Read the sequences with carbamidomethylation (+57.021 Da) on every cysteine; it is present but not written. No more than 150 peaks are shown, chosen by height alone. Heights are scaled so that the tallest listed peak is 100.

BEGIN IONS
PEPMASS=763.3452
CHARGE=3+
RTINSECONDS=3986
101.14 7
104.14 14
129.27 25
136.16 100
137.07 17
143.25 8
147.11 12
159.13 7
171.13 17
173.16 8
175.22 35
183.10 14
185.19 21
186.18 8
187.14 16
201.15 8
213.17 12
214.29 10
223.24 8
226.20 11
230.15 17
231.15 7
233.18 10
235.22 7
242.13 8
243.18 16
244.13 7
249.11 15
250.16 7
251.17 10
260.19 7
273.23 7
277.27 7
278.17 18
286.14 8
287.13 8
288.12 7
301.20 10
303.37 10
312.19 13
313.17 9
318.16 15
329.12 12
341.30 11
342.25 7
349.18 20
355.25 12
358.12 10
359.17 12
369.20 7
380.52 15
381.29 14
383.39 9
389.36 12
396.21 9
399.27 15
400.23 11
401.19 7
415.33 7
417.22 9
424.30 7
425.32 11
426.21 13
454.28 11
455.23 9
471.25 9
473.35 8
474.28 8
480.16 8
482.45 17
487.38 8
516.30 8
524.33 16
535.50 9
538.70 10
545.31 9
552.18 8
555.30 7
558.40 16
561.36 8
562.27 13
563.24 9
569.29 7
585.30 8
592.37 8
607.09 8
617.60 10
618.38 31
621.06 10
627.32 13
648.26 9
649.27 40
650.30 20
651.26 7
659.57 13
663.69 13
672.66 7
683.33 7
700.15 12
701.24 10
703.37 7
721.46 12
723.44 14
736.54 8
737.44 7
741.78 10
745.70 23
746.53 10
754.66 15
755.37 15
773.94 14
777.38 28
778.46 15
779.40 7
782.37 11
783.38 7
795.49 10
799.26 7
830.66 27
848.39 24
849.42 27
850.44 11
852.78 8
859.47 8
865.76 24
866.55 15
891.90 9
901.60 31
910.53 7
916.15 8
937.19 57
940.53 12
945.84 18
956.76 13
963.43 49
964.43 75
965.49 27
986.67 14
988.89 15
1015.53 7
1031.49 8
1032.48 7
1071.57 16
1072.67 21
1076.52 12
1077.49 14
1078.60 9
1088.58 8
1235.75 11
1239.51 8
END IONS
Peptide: LGDNANDVYSYLNAQ[Deamidated]SYSHR
Estimated confidence: uncertain, 50%
Other contenders: LGDNANDVYSYLN[Deamidated]AQSYSHR, uncertain, 45%
Precursor neutral mass: 2287.014 Da
Fragment matches, taking the likeliest candidate: 175.22 is y1 | 312.19 is y2 | 399.27 is y3 | 562.27 is y4 | 649.27 is y5 | 849.42 is y7 | 963.43 is y8 | 1076.52 is y9 | 1239.51 is y10 | 171.13 is b2 | 286.14 is b3 | 471.25 is b5 | 585.30 is b6 | 799.26 is b8 | 545.31 is y4-NH3 | 683.33 is b7-NH3 | 782.37 is b8-NH3 | 1031.49 is b10-H2O | 516.30 is b10-H2O++ | 136.16 is imm. Y | 650.30 is y5 M+1 | 783.38 is b8-NH3 M+1 | 850.44 is y7 M+1

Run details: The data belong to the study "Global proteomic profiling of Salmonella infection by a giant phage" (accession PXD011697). This one is from Salmonella phage SPN3US. Sample details: material: cells; medium: M9CA medium with glucose. enzyme=trypsin. Instrument: Orbitrap Fusion Lumos. Fragments were measured at unit resolution, so match them within 0.5 m/z.